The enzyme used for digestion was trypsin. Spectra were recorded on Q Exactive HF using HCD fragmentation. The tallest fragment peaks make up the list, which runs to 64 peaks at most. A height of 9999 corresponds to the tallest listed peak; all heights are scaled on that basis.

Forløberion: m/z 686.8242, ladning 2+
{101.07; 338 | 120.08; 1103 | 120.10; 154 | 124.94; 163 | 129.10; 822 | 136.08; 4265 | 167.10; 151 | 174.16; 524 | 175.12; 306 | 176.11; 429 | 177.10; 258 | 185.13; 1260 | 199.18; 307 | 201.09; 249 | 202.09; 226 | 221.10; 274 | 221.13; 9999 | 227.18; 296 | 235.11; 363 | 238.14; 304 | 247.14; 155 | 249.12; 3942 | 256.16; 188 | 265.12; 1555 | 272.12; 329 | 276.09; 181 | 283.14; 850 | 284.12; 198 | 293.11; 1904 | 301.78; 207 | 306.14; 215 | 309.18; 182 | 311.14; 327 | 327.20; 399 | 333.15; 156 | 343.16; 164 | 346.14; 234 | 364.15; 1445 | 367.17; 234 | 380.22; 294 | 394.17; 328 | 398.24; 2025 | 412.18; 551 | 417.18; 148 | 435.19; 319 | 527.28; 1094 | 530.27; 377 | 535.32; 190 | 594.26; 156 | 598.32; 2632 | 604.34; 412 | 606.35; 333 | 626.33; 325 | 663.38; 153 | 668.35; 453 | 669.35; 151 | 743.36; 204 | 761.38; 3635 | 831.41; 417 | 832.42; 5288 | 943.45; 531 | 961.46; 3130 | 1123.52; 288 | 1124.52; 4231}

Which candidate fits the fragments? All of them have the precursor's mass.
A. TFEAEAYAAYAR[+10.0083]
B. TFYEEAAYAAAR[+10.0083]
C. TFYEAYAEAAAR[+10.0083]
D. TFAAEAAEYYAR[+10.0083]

(C)

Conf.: 99%
Matched peaks:
ion	m/z
imm. F	120.08
imm. Y	136.08
y1	185.13
int EA	201.09
a2	221.13
int AY	235.11
b2	249.12
y2	256.16
int YE-CO	265.12
int AEA	272.12
int FY-CO	283.14
int YE	293.11
int AYA	306.14
int FY	311.14
y3	327.20
int AEAA	343.16
int YEA-H2O	346.14
int YEA	364.15
b3-H2O	394.17
y4	398.24
b3	412.18
int EAYA	435.19
y5	527.28
y6	598.32
y7	761.38
y8	832.42
y9-H2O	943.45
y9	961.46
y10	1124.52